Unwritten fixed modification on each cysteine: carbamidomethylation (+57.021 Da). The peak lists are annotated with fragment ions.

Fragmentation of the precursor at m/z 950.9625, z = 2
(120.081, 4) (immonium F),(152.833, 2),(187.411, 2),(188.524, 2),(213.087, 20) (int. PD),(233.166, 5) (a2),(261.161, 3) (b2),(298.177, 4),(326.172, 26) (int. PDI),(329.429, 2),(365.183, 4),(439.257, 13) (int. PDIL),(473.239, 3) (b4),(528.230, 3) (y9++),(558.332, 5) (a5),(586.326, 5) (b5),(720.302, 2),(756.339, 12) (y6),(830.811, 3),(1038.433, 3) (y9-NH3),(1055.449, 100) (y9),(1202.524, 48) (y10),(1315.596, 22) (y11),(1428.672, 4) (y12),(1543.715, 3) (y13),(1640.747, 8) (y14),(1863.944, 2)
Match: LFPDILFPSDSNEHNR (0.90)
Theoretical neutral mass: 1899.9115 Da; Intensity explained: 92%; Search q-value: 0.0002; Order not shown by the fragments: L1-F2, P8-D10, S11-R16

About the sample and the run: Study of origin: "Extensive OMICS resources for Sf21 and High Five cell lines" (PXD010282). Species in the dataset: Spodoptera frugiperda and Trichoplusia ni. The protein sample was treated with trypsin for digestion. These are deconvoluted peaks, so an ion of higher charge, the precursor included, can appear at its 1+ m/z.